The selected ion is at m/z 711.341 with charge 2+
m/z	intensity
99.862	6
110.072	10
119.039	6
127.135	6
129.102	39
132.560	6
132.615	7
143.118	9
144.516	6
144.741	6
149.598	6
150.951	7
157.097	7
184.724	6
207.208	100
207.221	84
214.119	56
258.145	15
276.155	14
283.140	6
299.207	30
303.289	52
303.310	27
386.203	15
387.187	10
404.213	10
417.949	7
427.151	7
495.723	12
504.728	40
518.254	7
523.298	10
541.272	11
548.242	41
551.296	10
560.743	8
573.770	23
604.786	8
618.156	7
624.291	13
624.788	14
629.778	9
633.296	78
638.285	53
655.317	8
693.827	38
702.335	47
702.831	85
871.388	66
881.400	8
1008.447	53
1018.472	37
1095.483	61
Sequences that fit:
- GVGLSHSENHQEK: 99%
Explained intensity: 65%; Bond coverage: 10 of 12; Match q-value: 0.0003; From protein: YLP motif-containing protein 1 (Ylpm1, D3YWX2); Residues: 982-994; Taxon: Mus musculus; Neutral mass: 1420.667 Da; Termini: one end was not made by the enzyme; Residues the ladder does not order: G1-V2, S7-E8
Annotation: 276.155 -> y2 | 404.213 -> y3 | 541.272 -> y4 | 655.317 -> y5 | 871.388 -> y7 | 1008.447 -> y8 | 504.728 -> y8++ | 1095.483 -> y9 | 548.242 -> y9++ | 604.786 -> y10++ | 633.296 -> y11++ | 157.097 -> b2 | 214.119 -> b3 | 551.296 -> b6 | 1018.472 -> b10 | 573.770 -> b11++ | 638.285 -> b12++ | 258.145 -> y2-H2O | 386.203 -> y3-H2O | 387.187 -> y3-NH3 | 495.723 -> y8-H2O++ | 624.291 -> y11-H2O++ | 624.788 -> y11-NH3++ | 629.778 -> b12-NH3++ | 129.102 -> a2 | 523.298 -> a6 | 702.335 -> prec-H2O++ | 702.831 -> prec-NH3++ | 110.072 -> imm(H)

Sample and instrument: The biological material was derived from Mus musculus. The digestion used trypsin. Ion dissociation was performed by HCD.